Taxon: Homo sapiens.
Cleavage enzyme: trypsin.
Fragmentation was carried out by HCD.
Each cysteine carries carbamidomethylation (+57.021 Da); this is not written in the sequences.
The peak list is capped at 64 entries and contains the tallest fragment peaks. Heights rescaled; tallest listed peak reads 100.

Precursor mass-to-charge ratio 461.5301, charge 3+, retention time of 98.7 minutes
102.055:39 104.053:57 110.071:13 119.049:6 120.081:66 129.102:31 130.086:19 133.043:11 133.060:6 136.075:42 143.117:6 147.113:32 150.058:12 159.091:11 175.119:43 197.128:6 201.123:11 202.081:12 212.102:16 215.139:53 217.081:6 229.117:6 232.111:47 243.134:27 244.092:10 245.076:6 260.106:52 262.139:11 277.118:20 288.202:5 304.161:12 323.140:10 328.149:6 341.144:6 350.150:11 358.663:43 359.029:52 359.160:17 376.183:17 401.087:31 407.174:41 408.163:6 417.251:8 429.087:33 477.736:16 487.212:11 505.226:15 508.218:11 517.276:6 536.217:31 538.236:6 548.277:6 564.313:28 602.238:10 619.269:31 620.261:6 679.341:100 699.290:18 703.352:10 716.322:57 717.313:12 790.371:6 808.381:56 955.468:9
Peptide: CVFEMPNENDK - 0.99
Modified residues: only the fixed ones
Formula: C57H87N15O21S2
Theoretical neutral mass: 1381.5642 Da
Precursor error: +3.1 ppm
Matched intensity: 51%
Backbone bonds with an ion: 9 of 10
Protein: Vesicle-associated membrane protein-associated protein A (VAPA, Q9P0L0)
Organism: Homo sapiens
Observed mass: 1381.568 Da
Peak annotations: {"147.113": "y1", "262.139": "y2", "376.183": "y3", "505.226": "y4", "619.269": "y5", "716.322": "y6", "358.663": "y6^2+", "260.106": "b2", "407.174": "b3", "536.217": "b4", "129.102": "y1-H2O", "130.086": "y1-NH3", "359.160": "y3-NH3", "487.212": "y4-H2O", "602.238": "y5-NH3", "699.290": "y6-NH3", "350.150": "y6-NH3^2+", "133.043": "a1", "232.111": "a2", "212.102": "int PN", "244.092": "int NE", "277.118": "int FE", "341.144": "int PNE", "102.055": "imm E", "104.053": "imm M", "120.081": "imm F"}